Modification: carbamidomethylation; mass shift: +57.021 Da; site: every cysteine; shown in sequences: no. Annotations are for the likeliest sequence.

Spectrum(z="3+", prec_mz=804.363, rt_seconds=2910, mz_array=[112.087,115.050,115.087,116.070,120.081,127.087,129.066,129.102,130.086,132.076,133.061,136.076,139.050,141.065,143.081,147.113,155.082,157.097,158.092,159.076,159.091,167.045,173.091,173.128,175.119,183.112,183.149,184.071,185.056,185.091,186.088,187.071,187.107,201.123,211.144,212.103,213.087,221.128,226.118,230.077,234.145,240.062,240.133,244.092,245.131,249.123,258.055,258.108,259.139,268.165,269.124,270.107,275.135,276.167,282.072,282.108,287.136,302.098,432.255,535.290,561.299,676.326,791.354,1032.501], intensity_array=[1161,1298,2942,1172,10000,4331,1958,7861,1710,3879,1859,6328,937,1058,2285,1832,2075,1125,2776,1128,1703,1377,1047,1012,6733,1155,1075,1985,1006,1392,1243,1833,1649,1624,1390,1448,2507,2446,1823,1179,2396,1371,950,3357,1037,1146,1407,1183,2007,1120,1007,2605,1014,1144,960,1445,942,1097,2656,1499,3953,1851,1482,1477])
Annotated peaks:
mz,ion
175.119,y1 +R
276.167,y2 +T
432.255,y4 +GV
561.299,y5 +E
676.326,y6 +D
791.354,y7 +D
1032.501,y10 +GAL
143.081,b2 +AA
258.108,b3 +D
158.092,y1-NH3
259.139,y2-NH3
115.087,a2
269.124,int(TGQ-H2O)
287.136,int(TGQ)
302.098,int(DEG)
112.087,imm. R-NH3
120.081,imm. F
First choice: AADQMTGQTFNDVGALDDEGVTR
How sure: highly likely
Not ruled out: none
Modified residues: none | Chemical formula: C98H155N29O40S | Explained intensity: 34% | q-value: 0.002 | Residues the ladder does not order: Q4-V13, G14-L16, G20-V21

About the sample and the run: For digestion, trypsin was used. Precursors were fragmented using HCD.